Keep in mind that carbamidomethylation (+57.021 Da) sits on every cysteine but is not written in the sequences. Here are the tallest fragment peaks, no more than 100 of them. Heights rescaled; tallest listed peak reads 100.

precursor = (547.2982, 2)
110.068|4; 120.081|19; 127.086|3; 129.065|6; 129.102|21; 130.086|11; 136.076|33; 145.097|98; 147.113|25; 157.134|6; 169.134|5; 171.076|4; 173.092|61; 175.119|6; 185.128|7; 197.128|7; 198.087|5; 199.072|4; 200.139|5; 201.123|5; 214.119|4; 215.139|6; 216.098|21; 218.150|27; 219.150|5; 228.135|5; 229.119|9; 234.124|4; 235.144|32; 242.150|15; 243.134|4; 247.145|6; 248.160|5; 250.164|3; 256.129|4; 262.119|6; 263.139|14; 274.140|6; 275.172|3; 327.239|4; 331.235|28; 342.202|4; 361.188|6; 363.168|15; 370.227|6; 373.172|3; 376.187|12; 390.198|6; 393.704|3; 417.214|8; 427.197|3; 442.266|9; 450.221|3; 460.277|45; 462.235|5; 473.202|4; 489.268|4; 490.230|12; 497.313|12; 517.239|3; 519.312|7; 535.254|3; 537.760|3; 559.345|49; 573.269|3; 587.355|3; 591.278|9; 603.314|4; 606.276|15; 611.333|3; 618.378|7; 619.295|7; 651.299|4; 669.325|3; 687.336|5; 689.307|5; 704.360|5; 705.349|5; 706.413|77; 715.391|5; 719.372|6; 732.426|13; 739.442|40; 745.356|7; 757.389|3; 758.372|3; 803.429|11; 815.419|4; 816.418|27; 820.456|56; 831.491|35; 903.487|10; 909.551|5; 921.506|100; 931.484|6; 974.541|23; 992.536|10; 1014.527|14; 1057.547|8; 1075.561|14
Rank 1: TATNFVELAK - 0.99
Mods: none | Chemical formula: C49H80N12O16 | Calculated mass: 1092.5815 Da | Precursor error: +0.3 ppm | Intensity explained: 62% | Measured neutral mass: 1092.582 Da
Labelled peaks: imm(F) 120.081, y1-H2O 129.102, y1-NH3 130.086, a2 145.097, y1 147.113, internal LA-CO 157.134, b2 173.092, internal LA 185.128, internal TN-H2O 198.087, y2-H2O 200.139, y2-NH3 201.123, internal EL-CO 215.139, internal TN 216.098, y2 218.150, internal FV-CO 219.150, internal VE 229.119, internal NF-CO 234.124, internal EL 243.134, internal FV 247.145, b3-H2O 256.129, internal NF 262.119, b3 274.140, y3 331.235, internal VEL 342.202, internal NFV 361.188, internal TNF 363.168, internal FVE 376.187, y4-H2O 442.266, y4 460.277, internal TNFV 462.235, internal FVEL 489.268, internal NFVE 490.230, b5-H2O 517.239, b5 535.254, y5 559.345, y6 706.413, b7-H2O 745.356, y7-NH3 803.429, y7 820.456, y8-H2O 903.487, y8 921.506, y9 992.536

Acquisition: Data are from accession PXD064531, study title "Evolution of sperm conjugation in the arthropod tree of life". Recorded for this sample: organism: Cuerna striata; material: spermatostyles (pooled from several males); extract: SDS-PAGE gel slice, in-gel tryptic digest; fraction: gel slice 2. The sample was digested using trypsin. Instrument: Orbitrap Fusion Lumos.